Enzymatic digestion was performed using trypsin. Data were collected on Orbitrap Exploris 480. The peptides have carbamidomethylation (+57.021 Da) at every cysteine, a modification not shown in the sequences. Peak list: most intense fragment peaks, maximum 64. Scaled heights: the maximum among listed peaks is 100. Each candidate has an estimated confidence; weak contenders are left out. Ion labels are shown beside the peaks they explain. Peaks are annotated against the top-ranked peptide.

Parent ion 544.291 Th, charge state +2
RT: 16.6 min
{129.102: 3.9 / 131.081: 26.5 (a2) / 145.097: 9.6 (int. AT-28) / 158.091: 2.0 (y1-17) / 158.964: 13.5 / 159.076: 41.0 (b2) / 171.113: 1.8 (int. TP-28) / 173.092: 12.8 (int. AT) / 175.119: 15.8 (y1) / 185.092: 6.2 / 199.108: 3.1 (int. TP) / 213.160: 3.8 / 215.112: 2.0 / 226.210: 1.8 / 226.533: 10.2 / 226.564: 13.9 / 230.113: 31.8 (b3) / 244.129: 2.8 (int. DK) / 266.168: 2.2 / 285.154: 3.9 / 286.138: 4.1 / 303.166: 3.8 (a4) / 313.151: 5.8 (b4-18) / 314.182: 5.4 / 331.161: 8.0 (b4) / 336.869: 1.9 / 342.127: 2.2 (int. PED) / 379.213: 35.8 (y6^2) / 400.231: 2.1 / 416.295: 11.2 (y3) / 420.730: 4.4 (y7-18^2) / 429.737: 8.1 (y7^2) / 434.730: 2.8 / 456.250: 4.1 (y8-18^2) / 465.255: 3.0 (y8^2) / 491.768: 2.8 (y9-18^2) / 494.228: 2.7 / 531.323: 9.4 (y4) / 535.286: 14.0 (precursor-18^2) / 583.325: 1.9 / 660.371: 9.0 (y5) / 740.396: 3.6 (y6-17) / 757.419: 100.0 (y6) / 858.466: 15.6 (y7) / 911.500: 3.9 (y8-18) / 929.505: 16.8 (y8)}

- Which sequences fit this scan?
  SAATPEDKIR - 0.99

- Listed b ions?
  b2, b3 and b4.